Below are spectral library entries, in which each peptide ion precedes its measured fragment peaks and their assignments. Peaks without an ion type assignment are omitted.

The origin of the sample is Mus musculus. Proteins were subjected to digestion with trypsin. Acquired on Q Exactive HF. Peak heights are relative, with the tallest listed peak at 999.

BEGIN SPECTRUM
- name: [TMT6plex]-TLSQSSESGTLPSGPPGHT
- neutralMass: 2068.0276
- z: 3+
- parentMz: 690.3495
idx | m/z | intensity | assignment
1 | 230.170 | 999 | cleaved tag
2 | 239.114 | 125 | y2-H2O
3 | 257.124 | 85 | y2
4 | 331.218 | 158 | b1
5 | 411.199 | 96 | y4
6 | 444.303 | 243 | b2
7 | 508.252 | 605 | y5
8 | 513.324 | 120 | b3-H2O
9 | 531.334 | 258 | b3
10 | 631.397 | 98 | a4
11 | 659.391 | 239 | b4
12 | 746.424 | 413 | b5
13 | 749.356 | 106 | y8
14 | 815.447 | 147 | b6-H2O
15 | 833.457 | 102 | b6
16 | 962.502 | 133 | b7
END SPECTRUM
Estimated probability: 99%

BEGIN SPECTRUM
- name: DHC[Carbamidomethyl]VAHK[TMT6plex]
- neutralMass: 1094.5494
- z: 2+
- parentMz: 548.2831
idx | m/z | intensity | assignment
1 | 209.103 | 36 | int(AH)
2 | 225.098 | 210 | a2
3 | 230.170 | 424 | cleaved tag
4 | 232.112 | 157 | int(C[Carbamidomethyl]V-CO)
5 | 235.083 | 135 | b2-H2O
6 | 253.093 | 999 | b2
7 | 260.106 | 55 | int(C[Carbamidomethyl]V)
8 | 298.097 | 83 | int(HC[Carbamidomethyl])
9 | 376.276 | 551 | y1
10 | 385.128 | 33 | a3
11 | 395.113 | 67 | b3-H2O
12 | 413.124 | 345 | b3
13 | 468.203 | 33 | int(HC[Carbamidomethyl]VA)
14 | 512.192 | 44 | b4
15 | 513.335 | 384 | y2
16 | 584.372 | 264 | y3
17 | 683.440 | 114 | y4
18 | 843.471 | 82 | y5
END SPECTRUM
Estimated probability: 99%

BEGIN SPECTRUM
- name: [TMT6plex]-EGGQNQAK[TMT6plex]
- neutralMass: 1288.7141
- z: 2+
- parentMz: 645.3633
idx | m/z | intensity | assignment
1 | 230.170 | 999 | cleaved tag
2 | 331.218 | 74 | a1
3 | 359.213 | 113 | b1
4 | 376.276 | 188 | y1
5 | 416.235 | 43 | b2
6 | 447.313 | 89 | y2
7 | 573.321 | 52 | a4
8 | 575.373 | 44 | y3
9 | 601.316 | 62 | b4
10 | 687.364 | 38 | a5
11 | 689.416 | 46 | y4
12 | 715.359 | 89 | b5
13 | 815.422 | 44 | a6
14 | 843.417 | 76 | b6
15 | 931.519 | 38 | y7
END SPECTRUM
Estimated probability: 99%

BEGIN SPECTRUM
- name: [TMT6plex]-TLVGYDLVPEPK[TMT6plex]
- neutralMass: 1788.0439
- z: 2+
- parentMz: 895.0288
idx | m/z | intensity | assignment
1 | 136.076 | 106 | Imm-Y
2 | 230.170 | 962 | cleaved tag
3 | 303.223 | 158 | a1
4 | 331.218 | 356 | b1
5 | 336.118 | 45 | int(GYD)
6 | 376.276 | 384 | y1
7 | 416.306 | 117 | a2
8 | 444.302 | 331 | b2
9 | 473.329 | 999 | y2
10 | 515.376 | 60 | a3
11 | 543.371 | 272 | b3
12 | 600.393 | 210 | b4
13 | 699.424 | 328 | y4
14 | 735.460 | 52 | a5
15 | 763.456 | 45 | b5
16 | 878.482 | 604 | b6
17 | 991.565 | 173 | b7
END SPECTRUM
Estimated probability: 99%